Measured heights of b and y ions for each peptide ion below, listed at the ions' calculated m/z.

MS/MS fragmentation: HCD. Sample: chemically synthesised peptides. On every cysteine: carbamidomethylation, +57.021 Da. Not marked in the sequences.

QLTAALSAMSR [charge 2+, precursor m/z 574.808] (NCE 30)
175.119 [0.190] [y1]
242.150 [0.630] [b2]
262.151 [0.050] [y2]
343.198 [0.200] [b3]
393.191 [0.060] [y3]
414.235 [0.130] [b4]
454.237 [0.030] [y9++]
464.229 [0.220] [y4]
485.272 [0.140] [b5]
551.261 [0.660] [y5]
664.345 [0.700] [y6]
685.388 [0.040] [b7]
735.382 [1.000] [y7]
806.419 [0.840] [y8]
907.467 [0.620] [y9]

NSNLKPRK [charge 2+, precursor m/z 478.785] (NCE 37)
147.113 [0.170] [y1]
202.082 [0.550] [b2]
303.214 [0.040] [y2]
316.125 [0.170] [b3]
321.227 [0.040] [y5++]
378.248 [0.120] [y6++]
400.267 [1.000] [y3]
405.733 [0.040] [b7++]
421.764 [0.270] [y7++]
429.209 [0.040] [b4]
528.362 [0.540] [y4]
641.446 [0.380] [y5]
755.489 [0.360] [y6]
810.458 [0.010] [b7]
842.521 [0.090] [y7]

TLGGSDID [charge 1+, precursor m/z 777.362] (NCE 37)
215.139 [0.820] [b2]
247.129 [0.436] [y2]
272.160 [0.244] [b3]
329.182 [0.167] [b4]
416.214 [0.103] [b5]
531.241 [1.000] [b6]
563.231 [0.128] [y6]
644.325 [0.128] [b7]

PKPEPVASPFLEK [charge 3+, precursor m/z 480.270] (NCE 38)
147.113 [0.280] [y1]
226.155 [0.390] [b2]
226.629 [0.020] [b4++]
275.155 [0.430] [b5++]
276.155 [0.370] [y2]
317.184 [0.440] [y5++]
323.208 [0.190] [b3]
324.689 [0.090] [b6++]
360.208 [0.030] [b7++]
360.700 [0.030] [y6++]
389.239 [0.620] [y3]
452.250 [0.250] [b4]
536.308 [0.430] [y4]
549.303 [0.060] [b5]
582.327 [0.020] [b11++]
633.361 [1.000] [y5]
648.372 [0.060] [b6]
719.409 [0.060] [b7]
720.393 [0.350] [y6]
791.430 [0.510] [y7]
806.441 [0.030] [b8]
890.498 [0.060] [y8]
987.551 [0.030] [y9]
1050.562 [0.010] [b10]

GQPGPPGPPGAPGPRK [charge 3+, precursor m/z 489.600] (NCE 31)
147.113 [0.030] [y1]
186.087 [0.260] [b2]
277.674 [0.260] [y5++]
313.193 [0.020] [y6++]
340.162 [0.010] [b4]
390.230 [0.020] [y8++]
400.267 [0.020] [y3]
438.756 [0.140] [y9++]
457.288 [0.040] [y4]
467.267 [0.060] [y10++]
515.793 [0.270] [y11++]
554.341 [0.340] [y5]
564.320 [1.000] [y12++]
591.289 [0.020] [b7]
592.830 [0.270] [y13++]
625.378 [0.030] [y6]
641.357 [0.540] [y14++]
682.399 [0.060] [y7]
779.452 [0.180] [y8]
876.505 [0.090] [y9]
933.526 [0.080] [y10]
1030.579 [0.220] [y11]

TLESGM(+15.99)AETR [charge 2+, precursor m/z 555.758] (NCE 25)
175.119 [0.020] [y1]
215.139 [0.670] [b2]
276.167 [0.070] [y2]
340.655 [0.010] [y6++]
344.182 [0.170] [b3]
384.171 [0.010] [y7++]
405.209 [0.050] [y3]
431.214 [0.040] [b4]
448.693 [0.180] [y8++]
476.246 [0.080] [y4]
505.235 [0.100] [y9++]
623.282 [0.040] [y5]
635.271 [0.010] [b6]
680.303 [0.180] [y6]
706.308 [0.010] [b7]
767.335 [0.560] [y7]
835.350 [0.010] [b8]
896.378 [1.000] [y8]
1009.462 [0.010] [y9]

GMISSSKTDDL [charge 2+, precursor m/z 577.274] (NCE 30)
132.102 [0.100] [y1]
189.069 [0.390] [b2]
247.129 [0.050] [y2]
302.153 [0.150] [b3]
389.185 [0.090] [b4]
483.243 [0.050] [y9++]
591.298 [0.070] [y5]
678.330 [0.160] [y6]
765.362 [0.380] [y7]
852.395 [1.000] [y8]
907.419 [0.040] [b9]
965.479 [0.210] [y9]
1022.446 [0.080] [b10]

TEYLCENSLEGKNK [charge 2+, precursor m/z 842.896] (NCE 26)
147.113 [0.050] [y1]
231.098 [0.450] [b2]
261.156 [0.220] [y2]
389.251 [0.020] [y3]
394.161 [0.600] [b3]
446.272 [0.280] [y4]
507.245 [0.140] [b4]
575.315 [0.160] [y5]
589.777 [0.100] [y10++]
646.319 [0.240] [y11++]
667.276 [0.040] [b5]
688.399 [0.070] [y6]
727.851 [1.000] [y12++]
775.431 [0.110] [y7]
792.372 [0.070] [y13++]
796.318 [0.040] [b6]
889.474 [0.200] [y8]
910.361 [0.020] [b7]
997.393 [0.020] [b8]
1018.516 [0.250] [y9]
1110.477 [0.020] [b9]
1178.547 [0.580] [y10]
1239.520 [0.060] [b10]
1291.631 [0.220] [y11]
1424.636 [0.010] [b12]
1454.694 [0.100] [y12]

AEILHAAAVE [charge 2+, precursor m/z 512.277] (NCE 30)
148.060 [0.810] [y1]
201.087 [0.150] [b2]
247.129 [0.220] [y2]
314.171 [0.040] [b3]
318.166 [0.020] [y3]
353.698 [0.050] [b7++]
389.216 [0.050] [b8++]
564.314 [0.120] [b5]
597.299 [0.040] [y6]
635.351 [0.170] [b6]
706.388 [0.360] [b7]
710.383 [0.040] [y7]
777.425 [1.000] [b8]
823.467 [0.070] [y8]
876.494 [0.270] [b9]

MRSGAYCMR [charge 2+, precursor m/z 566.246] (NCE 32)
175.119 [0.470] [y1]
288.149 [0.150] [b2]
306.159 [0.070] [y2]
375.181 [0.050] [b3]
413.670 [0.060] [b7++]
466.190 [0.070] [y3]
500.726 [0.080] [y8++]
503.239 [0.100] [b5]
629.253 [0.120] [y4]
666.303 [0.320] [b6]
700.291 [0.060] [y5]
757.312 [0.250] [y6]
826.333 [0.320] [b7]
844.344 [1.000] [y7]
957.374 [0.140] [b8]

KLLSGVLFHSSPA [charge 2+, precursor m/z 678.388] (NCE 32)
187.108 [1.000] [y2]
242.186 [0.130] [b2]
274.140 [0.190] [y3]
355.270 [0.140] [b3]
361.172 [0.020] [y4]
442.302 [0.070] [b4]
498.231 [0.180] [y5]
498.305 [0.170] [b9++]
499.324 [0.030] [b5]
541.821 [0.140] [b10++]
585.338 [0.110] [b11++]
598.392 [0.090] [b6]
614.340 [0.020] [y12++]
633.864 [0.080] [b12++]
645.299 [0.100] [y6]
711.476 [0.090] [b7]
758.383 [0.050] [y7]
858.545 [0.220] [b8]
914.473 [0.080] [y9]
995.604 [0.140] [b9]
1001.505 [0.190] [y10]
1082.636 [0.100] [b10]
1114.589 [0.210] [y11]
1169.668 [0.170] [b11]
1227.673 [0.070] [y12]